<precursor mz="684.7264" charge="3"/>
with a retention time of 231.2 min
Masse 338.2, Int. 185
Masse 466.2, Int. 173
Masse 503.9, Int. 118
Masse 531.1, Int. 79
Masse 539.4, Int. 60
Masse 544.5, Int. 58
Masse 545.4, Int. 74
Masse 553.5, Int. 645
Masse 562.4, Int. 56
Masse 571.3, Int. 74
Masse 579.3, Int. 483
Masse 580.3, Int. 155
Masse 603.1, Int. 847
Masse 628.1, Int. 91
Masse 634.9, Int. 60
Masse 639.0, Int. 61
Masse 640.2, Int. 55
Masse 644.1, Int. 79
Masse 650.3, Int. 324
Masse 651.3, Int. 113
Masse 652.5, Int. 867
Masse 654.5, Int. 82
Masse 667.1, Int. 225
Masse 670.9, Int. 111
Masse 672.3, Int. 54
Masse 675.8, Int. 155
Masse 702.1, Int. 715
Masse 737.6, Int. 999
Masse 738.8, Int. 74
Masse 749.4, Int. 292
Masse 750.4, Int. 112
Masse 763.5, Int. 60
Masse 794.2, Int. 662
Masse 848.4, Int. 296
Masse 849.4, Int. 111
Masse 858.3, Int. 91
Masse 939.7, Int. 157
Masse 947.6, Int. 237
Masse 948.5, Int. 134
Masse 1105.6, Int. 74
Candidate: [+229.1629]-VLSAYENVVVVAIQYR [very strong]
PTMs: a TMT 6/10/11-plex tag on the N-terminus; Mass error: -2.2 ppm; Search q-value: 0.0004; Order not shown by the fragments: V1-Y5, E6-N7
Fragment annotation:
Masse 338.2, Int. 185 [y2]
Masse 466.2, Int. 173 [y3]
Masse 503.9, Int. 118 [b7²⁺]
Masse 531.1, Int. 79 [?]
Masse 539.4, Int. 60 [?]
Masse 544.5, Int. 58 [b8-H2O²⁺]
Masse 545.4, Int. 74 [?]
Masse 553.5, Int. 645 [b8²⁺]
Masse 562.4, Int. 56 [?]
Masse 571.3, Int. 74 [?]
Masse 579.3, Int. 483 [y4]
Masse 580.3, Int. 155 [y4 isotope]
Masse 603.1, Int. 847 [b9²⁺]
Masse 628.1, Int. 91 [?]
Masse 634.9, Int. 60 [?]
Masse 639.0, Int. 61 [?]
Masse 640.2, Int. 55 [?]
Masse 644.1, Int. 79 [?]
Masse 650.3, Int. 324 [y5]
Masse 651.3, Int. 113 [y5 isotope]
Masse 652.5, Int. 867 [b10²⁺]
Masse 654.5, Int. 82 [?]
Masse 667.1, Int. 225 [?]
Masse 670.9, Int. 111 [?]
Masse 672.3, Int. 54 [?]
Masse 675.8, Int. 155 [?]
Masse 702.1, Int. 715 [b11²⁺]
Masse 737.6, Int. 999 [b12²⁺]
Masse 738.8, Int. 74 [?]
Masse 749.4, Int. 292 [y6]
Masse 750.4, Int. 112 [y6 isotope]
Masse 763.5, Int. 60 [b5]
Masse 794.2, Int. 662 [b13²⁺]
Masse 848.4, Int. 296 [y7]
Masse 849.4, Int. 111 [y7 isotope]
Masse 858.3, Int. 91 [b14²⁺]
Masse 939.7, Int. 157 [b15²⁺]
Masse 947.6, Int. 237 [y8]
Masse 948.5, Int. 134 [y8 isotope]
Masse 1105.6, Int. 74 [b8]

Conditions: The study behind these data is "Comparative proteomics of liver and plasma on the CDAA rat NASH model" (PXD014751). Organism(s): Rattus norvegicus. Conditions of this sample: strain: Han Wistar (RjHan:WI); time: 12 weeks on diet; diet: CDAA and CSAA animals mixed in one TMT plex. Cleaved with trypsin. Precursors were fragmented using CID; instrument: Orbitrap Fusion Lumos. MS2 resolution: low (0.5 m/z tolerance).